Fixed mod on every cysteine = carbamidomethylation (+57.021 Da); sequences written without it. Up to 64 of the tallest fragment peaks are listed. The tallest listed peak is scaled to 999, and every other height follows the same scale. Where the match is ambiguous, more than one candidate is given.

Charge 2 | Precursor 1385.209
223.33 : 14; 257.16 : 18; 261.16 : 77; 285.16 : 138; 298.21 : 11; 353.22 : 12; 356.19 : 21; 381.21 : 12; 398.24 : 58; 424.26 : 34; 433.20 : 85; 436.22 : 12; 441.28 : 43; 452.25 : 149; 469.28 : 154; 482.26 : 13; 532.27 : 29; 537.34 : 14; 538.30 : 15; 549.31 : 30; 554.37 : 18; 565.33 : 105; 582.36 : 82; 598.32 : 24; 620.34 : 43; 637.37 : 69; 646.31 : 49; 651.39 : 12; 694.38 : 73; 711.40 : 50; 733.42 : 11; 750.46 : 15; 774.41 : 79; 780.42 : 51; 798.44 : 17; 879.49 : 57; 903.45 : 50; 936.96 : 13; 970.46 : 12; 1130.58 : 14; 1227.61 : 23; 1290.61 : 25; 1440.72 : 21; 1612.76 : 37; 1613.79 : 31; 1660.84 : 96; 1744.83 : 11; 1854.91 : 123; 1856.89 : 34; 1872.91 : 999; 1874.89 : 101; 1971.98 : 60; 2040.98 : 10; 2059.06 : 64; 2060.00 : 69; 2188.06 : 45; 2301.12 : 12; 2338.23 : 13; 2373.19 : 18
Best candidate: GNILALESVPDGTLVCNIEKNVGDGGK (almost certain, 98%)
Formula: C117H197N33O42S | Monoisotopic mass: 2768.4015 Da | Bond coverage: 16 of 26 | Precursor neutral mass: 2768.403 Da | Order taken from the database: G1-I3, P10-D11, G12-V15, N17-I18, G23-D24, G25-K27
Assigned peaks: 1872.91 is y18 | 469.28 is b5 | 452.25 is b5-17 | 285.16 is b3 | 1854.91 is y18-18 | 565.33 is b6-17 | 1660.84 is y16 | 433.20 is y5 | 582.36 is b6 | 774.41 is y8 | 261.16 is y3 | 694.38 is b7-17 | 1971.98 is y19 | 398.24 is b4 | 879.49 is b9-18 | 780.42 is b8-18 | 711.40 is b7 | 903.45 is y9 | 646.31 is y7 | 2188.06 is y21 | 441.28 is a5 | 532.27 is y6 | 1290.61 is y12 | 257.16 is a3 | 798.44 is b8 | 1130.58 is y11 | 936.96 is y18^2 | 381.21 is b4-17 | 2301.12 is y22 | 298.21 is int(ILA) | 2040.98 is y20-18

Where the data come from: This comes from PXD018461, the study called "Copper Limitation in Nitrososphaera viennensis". Sampled organism(s): Nitrososphaera viennensis EN76. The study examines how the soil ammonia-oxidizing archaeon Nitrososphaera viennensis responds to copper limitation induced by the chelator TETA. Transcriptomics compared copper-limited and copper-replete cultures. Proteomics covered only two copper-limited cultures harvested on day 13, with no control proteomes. Protein cleavage by trypsin. Instrument of acquisition: Q Exactive Plus. Multiply charged fragments may be listed at their singly charged m/z, since the data were charge-deconvoluted.